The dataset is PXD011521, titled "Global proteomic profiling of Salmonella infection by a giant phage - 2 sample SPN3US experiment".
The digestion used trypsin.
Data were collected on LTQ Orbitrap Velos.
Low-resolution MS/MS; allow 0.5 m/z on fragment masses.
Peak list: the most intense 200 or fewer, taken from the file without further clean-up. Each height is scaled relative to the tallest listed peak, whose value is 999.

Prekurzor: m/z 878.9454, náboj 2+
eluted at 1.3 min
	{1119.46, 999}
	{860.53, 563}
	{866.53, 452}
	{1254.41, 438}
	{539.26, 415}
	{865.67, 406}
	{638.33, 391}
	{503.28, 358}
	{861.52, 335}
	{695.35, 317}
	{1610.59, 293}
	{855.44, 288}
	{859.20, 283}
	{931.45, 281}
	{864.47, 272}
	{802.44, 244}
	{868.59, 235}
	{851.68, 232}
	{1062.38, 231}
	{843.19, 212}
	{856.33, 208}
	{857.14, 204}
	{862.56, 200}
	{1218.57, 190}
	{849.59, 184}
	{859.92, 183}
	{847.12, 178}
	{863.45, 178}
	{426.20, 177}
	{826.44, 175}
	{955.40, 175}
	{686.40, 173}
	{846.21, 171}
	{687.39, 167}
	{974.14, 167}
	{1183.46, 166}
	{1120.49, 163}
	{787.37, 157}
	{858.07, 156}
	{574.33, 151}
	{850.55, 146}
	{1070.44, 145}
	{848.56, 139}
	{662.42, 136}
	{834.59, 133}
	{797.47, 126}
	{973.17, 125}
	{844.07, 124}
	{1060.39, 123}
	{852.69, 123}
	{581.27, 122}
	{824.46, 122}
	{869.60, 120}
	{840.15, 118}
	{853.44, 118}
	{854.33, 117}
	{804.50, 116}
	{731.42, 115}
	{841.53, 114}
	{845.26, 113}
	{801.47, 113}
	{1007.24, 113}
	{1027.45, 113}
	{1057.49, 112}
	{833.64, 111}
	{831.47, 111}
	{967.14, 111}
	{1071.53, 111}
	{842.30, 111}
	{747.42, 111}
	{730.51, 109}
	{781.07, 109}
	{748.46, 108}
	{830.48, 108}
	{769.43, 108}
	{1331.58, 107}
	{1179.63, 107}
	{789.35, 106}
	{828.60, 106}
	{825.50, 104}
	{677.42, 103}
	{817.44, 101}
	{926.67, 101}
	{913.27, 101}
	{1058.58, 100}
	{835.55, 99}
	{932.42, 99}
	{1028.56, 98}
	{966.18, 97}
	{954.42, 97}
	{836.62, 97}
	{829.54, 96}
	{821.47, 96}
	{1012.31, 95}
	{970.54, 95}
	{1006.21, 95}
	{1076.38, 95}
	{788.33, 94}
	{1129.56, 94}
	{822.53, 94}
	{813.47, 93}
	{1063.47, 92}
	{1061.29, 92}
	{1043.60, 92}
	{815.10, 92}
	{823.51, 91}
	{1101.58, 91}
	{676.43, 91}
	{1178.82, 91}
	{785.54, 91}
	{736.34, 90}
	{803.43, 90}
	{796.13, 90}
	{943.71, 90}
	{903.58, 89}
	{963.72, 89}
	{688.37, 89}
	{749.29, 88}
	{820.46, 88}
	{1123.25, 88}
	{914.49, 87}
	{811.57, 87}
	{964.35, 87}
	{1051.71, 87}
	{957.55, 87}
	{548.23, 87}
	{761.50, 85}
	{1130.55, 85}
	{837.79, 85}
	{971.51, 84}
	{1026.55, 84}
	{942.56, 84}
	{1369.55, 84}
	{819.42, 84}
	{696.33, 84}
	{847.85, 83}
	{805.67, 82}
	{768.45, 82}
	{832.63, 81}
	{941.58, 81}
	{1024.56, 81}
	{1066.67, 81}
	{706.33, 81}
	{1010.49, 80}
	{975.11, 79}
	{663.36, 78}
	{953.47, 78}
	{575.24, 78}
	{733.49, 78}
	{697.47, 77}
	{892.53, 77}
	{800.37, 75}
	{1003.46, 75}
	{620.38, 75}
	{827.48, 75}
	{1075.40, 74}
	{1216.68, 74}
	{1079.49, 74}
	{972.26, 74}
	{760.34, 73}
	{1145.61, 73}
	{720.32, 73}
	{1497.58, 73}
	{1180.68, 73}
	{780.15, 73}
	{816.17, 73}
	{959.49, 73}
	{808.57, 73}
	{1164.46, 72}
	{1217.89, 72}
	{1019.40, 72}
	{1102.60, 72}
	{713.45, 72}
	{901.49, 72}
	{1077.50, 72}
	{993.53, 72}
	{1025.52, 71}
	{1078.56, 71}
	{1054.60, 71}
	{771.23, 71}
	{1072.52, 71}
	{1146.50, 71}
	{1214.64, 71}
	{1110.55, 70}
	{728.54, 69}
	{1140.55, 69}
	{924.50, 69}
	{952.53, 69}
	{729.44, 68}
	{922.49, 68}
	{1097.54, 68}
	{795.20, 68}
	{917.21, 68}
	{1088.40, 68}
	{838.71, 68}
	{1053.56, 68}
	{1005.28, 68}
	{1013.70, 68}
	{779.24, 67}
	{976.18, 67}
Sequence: (+26)-AAGAELVGMEDLADQIK
Confidence: fairly confident
Monoisotopic mass: 1755.8713 Da | Mass error: +2.8 ppm | Cleavages seen: 11 of 16 | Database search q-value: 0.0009 | Measured neutral mass: 1755.876 Da
Peak assignments:
y10: 1119.46
b13: 1254.41
b6: 539.26
b7: 638.33
y4: 503.28
b8: 695.35
y8: 931.45
y7: 802.44
y11: 1218.57
b5: 426.20
b9: 826.44
b10: 955.40
y6: 687.39
b12: 1183.46
y10 isotope: 1120.49
y5: 574.33
b11: 1070.44
b11 isotope: 1071.53
y12: 1331.58
y8 isotope: 932.42
y7 isotope: 803.43
y6 isotope: 688.37
b14: 1369.55
b8 isotope: 696.33
b7-H2O: 620.38
b9 isotope: 827.48
b15: 1497.58